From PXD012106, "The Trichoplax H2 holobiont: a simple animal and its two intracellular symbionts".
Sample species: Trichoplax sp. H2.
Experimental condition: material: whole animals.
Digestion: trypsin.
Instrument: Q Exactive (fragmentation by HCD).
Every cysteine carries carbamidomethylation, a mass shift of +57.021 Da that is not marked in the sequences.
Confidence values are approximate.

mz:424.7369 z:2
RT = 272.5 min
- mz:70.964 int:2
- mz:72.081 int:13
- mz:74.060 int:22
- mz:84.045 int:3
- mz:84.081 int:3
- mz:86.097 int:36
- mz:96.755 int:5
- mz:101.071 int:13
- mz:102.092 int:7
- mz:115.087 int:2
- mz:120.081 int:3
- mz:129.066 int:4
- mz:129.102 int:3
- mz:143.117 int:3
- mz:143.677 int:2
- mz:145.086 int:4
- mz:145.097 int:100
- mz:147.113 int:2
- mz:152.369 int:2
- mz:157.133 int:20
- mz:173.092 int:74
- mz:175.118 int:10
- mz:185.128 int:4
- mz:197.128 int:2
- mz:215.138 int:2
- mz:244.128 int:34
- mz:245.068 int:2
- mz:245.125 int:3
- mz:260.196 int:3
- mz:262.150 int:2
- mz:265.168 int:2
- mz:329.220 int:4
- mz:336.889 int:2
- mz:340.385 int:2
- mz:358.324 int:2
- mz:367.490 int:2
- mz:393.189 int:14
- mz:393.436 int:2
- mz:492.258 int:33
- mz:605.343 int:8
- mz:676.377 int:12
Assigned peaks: 72.081: immonium V; 74.060: a1; 86.097: immonium L/I; 145.097: a2; 157.133: internal AI-CO; 173.092: b2; 175.118: y1; 185.128: internal AI; 244.128: b3; 245.125: y2-NH3; 262.150: y2; 393.189: y3; 492.258: y4; 605.343: y5; 676.377: y6
Potential peptides:
1. TAAIVMSR [99%]
Calculated monoisotopic mass: 847.4586 Da
Precursor error: +0.8 ppm
Matched intensity: 82%
Source protein: Metallo-beta-lactamase domain-containing protein (TRIADDRAFT_37642, B3RTI2)
Measured neutral mass: 847.459 Da